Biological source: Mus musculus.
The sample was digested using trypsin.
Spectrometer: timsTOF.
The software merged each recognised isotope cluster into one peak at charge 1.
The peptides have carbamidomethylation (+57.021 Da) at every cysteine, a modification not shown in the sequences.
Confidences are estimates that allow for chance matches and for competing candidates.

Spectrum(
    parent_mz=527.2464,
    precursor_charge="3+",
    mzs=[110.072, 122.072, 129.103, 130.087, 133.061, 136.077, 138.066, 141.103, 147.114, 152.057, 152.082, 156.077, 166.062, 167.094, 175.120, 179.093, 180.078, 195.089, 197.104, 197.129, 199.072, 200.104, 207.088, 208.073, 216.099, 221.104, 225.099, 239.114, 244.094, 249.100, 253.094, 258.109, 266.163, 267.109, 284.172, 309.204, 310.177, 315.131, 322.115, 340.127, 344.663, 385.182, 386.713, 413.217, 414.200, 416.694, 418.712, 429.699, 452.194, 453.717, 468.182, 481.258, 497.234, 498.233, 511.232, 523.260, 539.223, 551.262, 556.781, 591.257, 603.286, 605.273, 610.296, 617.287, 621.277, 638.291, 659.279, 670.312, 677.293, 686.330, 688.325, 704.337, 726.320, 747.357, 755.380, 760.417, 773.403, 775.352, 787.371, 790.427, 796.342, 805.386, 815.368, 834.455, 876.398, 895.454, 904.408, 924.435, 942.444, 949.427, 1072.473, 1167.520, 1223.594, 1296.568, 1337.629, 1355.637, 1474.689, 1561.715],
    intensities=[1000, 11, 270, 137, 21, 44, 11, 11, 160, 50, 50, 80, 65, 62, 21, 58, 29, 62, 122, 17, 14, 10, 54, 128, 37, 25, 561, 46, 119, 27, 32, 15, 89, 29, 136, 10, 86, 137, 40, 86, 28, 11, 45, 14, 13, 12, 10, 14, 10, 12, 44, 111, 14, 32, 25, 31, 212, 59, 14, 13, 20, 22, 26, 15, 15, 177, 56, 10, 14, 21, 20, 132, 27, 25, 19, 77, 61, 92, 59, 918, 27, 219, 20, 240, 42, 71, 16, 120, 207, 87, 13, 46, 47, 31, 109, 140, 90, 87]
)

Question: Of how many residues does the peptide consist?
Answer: Its length is 13 residues.

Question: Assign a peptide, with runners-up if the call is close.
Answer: SHDQAVHTYQEHK
Estimated confidence: 0.99

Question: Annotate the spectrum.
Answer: 110.072 = Imm-H; 129.103 = y1-H2O; 130.087 = y1-NH3; 136.077 = Imm-Y; 147.114 = y1; 197.104 = a2; 200.104 = int QA; 207.088 = b2-H2O; 216.099 = int DQ-CO; 221.104 = int HT-H2O; 225.099 = b2; 239.114 = int HT; 244.094 = int DQ; 249.100 = int EH-H2O; 253.094 = int HD; 258.109 = int QE; 266.163 = y2-H2O; 267.109 = int EH; 284.172 = y2; 315.131 = int DQA; 322.115 = b3-H2O; 340.127 = b3; 413.217 = y3; 414.200 = int DQAV; 429.699 = b8-H2O^2+; 468.182 = b4; 511.232 = b9-H2O^2+; 523.260 = y4-H2O; 539.223 = b5; 556.781 = y9^2+; 610.296 = a6; 638.291 = b6; 686.330 = y5-H2O; 704.337 = y5; 747.357 = a7; 775.352 = b7; 787.371 = y6-H2O; 805.386 = y6; 876.398 = b8; 924.435 = y7-H2O; 942.444 = y7; 1167.520 = b10; 1223.594 = y10-NH3; 1296.568 = b11; 1337.629 = y11-H2O; 1355.637 = y11; 1474.689 = y12-H2O

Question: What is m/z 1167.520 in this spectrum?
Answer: The m/z 1167.520 peak is b10, meaning the first 10 residues (SHDQAVHTYQ), charge 1+.

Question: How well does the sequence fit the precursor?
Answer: -0.1 ppm, based on a calculated m/z of 527.2464.